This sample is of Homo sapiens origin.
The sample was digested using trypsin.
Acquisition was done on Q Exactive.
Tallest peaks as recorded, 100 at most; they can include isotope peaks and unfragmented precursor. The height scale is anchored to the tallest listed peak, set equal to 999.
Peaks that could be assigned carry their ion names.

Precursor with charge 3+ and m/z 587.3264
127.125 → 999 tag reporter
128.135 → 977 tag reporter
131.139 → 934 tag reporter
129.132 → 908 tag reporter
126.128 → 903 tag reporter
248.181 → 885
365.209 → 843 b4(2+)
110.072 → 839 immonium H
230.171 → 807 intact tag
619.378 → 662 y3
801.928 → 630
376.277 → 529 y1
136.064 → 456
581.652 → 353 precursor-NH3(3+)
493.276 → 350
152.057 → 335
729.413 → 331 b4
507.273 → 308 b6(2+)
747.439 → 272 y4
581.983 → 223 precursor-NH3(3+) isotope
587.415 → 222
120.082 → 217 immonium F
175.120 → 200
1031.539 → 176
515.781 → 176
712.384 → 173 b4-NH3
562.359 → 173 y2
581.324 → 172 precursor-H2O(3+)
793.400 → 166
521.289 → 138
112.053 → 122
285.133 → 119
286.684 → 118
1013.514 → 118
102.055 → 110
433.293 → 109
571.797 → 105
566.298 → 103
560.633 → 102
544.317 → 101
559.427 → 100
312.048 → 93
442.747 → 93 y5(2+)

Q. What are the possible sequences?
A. (+229.16)-DRLDFHQGWK(+229.16)
Estimated confidence: 0.99

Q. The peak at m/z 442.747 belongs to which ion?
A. m/z 442.747 = y5(2+); the last 5 residues (HQGWK), charge 2+.

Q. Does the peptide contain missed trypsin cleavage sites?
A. Total missed: 1 (after R2).